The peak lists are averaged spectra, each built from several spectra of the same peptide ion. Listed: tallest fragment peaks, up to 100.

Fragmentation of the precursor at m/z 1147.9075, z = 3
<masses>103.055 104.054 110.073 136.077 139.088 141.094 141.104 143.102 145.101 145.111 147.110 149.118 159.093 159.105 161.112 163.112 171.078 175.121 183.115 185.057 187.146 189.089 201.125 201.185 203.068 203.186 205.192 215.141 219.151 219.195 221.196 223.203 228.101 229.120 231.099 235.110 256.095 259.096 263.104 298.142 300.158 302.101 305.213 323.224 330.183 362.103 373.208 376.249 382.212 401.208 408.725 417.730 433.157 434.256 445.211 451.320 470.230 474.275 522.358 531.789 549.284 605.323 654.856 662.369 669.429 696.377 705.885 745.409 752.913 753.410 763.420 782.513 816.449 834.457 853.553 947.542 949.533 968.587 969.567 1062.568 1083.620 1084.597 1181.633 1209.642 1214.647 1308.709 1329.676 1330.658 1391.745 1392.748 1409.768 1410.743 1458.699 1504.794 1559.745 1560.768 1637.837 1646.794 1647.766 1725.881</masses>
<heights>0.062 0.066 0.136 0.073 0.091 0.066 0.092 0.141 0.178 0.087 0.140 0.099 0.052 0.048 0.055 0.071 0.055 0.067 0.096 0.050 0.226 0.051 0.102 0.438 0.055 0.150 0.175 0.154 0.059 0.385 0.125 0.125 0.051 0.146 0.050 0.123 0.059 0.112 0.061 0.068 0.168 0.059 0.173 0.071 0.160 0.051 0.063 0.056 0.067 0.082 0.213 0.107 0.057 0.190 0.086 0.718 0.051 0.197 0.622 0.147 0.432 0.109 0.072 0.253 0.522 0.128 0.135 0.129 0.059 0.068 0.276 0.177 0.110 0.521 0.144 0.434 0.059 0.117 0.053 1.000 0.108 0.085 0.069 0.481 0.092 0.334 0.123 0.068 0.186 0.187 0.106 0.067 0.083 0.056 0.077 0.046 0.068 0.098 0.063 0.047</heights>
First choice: [iTRAQ8plex]-EDLTALDFVTIDSASTEDMDDALFAK[iTRAQ8plex], probability 99%
Modified residues: an iTRAQ 8-plex tag on the N-terminus and an iTRAQ 8-plex tag on K26; Elemental formula: C136[13C]14H237N33[15N]2O54S; Order not shown by the fragments: I11-A14
Fragment assignments:
451.320 y1 +K[iTRAQ8plex]
522.358 y2 +A
669.429 y3 +F
782.513 y4 +L
853.553 y5 +A
968.587 y6 +D
1083.620 y7 +D
1214.647 y8 +M
1329.676 y9 +D
1458.699 y10 +E
1559.745 y11 +T
1646.794 y12 +S
434.256 b1 +[iTRAQ8plex]-E
549.284 b2 +D
662.369 b3 +L
763.420 b4 +T
834.457 b5 +A
947.542 b6 +L
1062.568 b7 +D
1209.642 b8 +F
1308.709 b9 +V
1409.768 b10 +T
745.409 b4-H2O
816.449 b5-H2O
1391.745 b10-H2O
1181.633 a8
171.078 internal ST-H2O
183.115 internal VT-H2O
185.057 internal DS-H2O
187.146 internal LT-CO
189.089 internal ST
201.125 internal VT
203.068 internal DS
215.141 internal LT
229.120 internal DL
231.099 internal TE
235.110 internal DF-CO
263.104 internal DF
300.158 internal ALD
302.101 internal DDA
362.103 internal DMD
401.208 internal DLTA
433.157 internal STED
104.054 imm M
305.213 tag ion
1330.658 y9 isotope
1392.748 b10-H2O isotope
1560.768 y11 isotope

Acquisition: Derived from Escherichia coli. The experiment used HCD for fragmentation.